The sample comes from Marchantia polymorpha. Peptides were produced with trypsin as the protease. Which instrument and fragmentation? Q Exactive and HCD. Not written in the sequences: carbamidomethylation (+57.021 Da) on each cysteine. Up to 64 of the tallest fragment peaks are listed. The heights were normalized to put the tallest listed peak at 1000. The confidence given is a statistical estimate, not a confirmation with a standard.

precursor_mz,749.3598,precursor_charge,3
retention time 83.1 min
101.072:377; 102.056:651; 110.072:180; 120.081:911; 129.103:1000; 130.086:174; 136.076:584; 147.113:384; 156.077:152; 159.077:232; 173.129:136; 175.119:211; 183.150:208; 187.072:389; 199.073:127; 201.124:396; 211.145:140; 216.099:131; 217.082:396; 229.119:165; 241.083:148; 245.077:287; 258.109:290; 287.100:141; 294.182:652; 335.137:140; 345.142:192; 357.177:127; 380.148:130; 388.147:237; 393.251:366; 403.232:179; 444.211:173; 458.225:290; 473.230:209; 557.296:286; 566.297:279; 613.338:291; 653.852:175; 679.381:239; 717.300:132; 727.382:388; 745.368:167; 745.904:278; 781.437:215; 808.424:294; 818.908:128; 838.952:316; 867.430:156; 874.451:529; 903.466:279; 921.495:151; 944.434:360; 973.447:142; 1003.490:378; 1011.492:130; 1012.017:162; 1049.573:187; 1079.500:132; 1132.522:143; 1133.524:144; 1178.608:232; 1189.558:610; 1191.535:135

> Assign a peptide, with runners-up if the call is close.
LSQEVTGDNLGEEFNGYVFK
How sure: 99%

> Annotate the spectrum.
101.072 immonium Q | 102.056 immonium E | 120.081 immonium F | 129.103 y1-18 | 130.086 y1-17 | 136.076 immonium Y | 147.113 y1 | 173.129 a2 | 201.124 b2 | 287.100 int(GDN) | 294.182 y2 | 335.137 int(NGY) | 345.142 int(SQE) | 357.177 int(QEV) | 388.147 int(TGDN) | 393.251 y3 | 444.211 int(SQEV) | 458.225 b4 | 557.296 b5 | 613.338 y5 | 727.382 y6 | 874.451 y7 | 944.434 b9 | 1003.490 y8 | 1132.522 y9 | 1133.524 y9+i | 1189.558 y10

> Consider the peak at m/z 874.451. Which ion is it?
What appears at m/z 874.451 is y7, namely the last 7 residues (FNGYVFK), charge 1+.

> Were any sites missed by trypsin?
Missed sites: 0.

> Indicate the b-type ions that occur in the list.
b2, b4, b5 and b9.